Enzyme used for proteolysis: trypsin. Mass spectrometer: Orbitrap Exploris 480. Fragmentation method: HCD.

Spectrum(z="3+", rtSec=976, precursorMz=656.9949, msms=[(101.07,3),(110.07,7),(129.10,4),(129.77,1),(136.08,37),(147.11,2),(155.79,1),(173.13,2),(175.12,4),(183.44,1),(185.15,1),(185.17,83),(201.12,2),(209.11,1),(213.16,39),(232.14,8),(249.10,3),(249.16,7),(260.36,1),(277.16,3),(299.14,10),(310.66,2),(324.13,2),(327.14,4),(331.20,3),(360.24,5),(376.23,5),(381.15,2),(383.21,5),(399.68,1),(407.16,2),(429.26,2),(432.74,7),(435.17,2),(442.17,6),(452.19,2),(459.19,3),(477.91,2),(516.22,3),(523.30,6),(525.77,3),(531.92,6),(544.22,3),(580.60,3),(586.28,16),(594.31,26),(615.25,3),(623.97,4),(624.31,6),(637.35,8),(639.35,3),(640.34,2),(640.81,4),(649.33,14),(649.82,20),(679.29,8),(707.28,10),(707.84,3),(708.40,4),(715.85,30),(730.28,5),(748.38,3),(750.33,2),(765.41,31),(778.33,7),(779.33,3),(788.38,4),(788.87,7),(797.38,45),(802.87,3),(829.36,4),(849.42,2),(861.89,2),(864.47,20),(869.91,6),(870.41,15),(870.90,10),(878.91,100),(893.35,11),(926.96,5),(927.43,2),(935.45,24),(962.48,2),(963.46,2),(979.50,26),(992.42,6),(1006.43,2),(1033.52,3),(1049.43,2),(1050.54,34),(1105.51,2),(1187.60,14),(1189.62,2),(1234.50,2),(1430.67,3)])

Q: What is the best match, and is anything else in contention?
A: VLYYDQHADVGANYKGR (confidence 0.99)

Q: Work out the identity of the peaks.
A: 101.07 [imm Q], 110.07 [imm H], 136.08 [imm Y], 175.12 [y1], 185.17 [a2], 209.11 [internal-HA], 213.16 [b2], 232.14 [y2], 249.16 [internal-LY-CO], 277.16 [internal-LY], 299.14 [internal-YY-CO], 310.66 [y5-NH3 2+], 324.13 [internal-HAD], 327.14 [internal-YY], 360.24 [y3], 376.23 [b3], 381.15 [internal-DQH], 383.21 [y7 2+], 407.16 [internal-YDQ], 432.74 [y8 2+], 442.17 [internal-YYD], 452.19 [internal-DQHA], 523.30 [y4], 525.77 [y10 2+], 531.92 [y14 3+], 544.22 [internal-YDQH], 586.28 [y15 3+], 594.31 [y11 2+], 623.97 [y16 3+], 624.31 [y16 3+ iso1], 637.35 [y5], 649.33 [y12-H2O 2+], 649.82 [y12-NH3 2+], 715.85 [y13 2+], 748.38 [y7-NH3], 765.41 [y7], 788.38 [y14-H2O 2+], 788.87 [y14-NH3 2+], 797.38 [y14 2+], 864.47 [y8], 869.91 [y15-H2O 2+], 870.41 [y15-NH3 2+], 878.91 [y15 2+], 935.45 [y16 2+], 962.48 [y9-NH3], 979.50 [y9], 1033.52 [y10-NH3], 1050.54 [y10], 1105.51 [b9], 1187.60 [y11]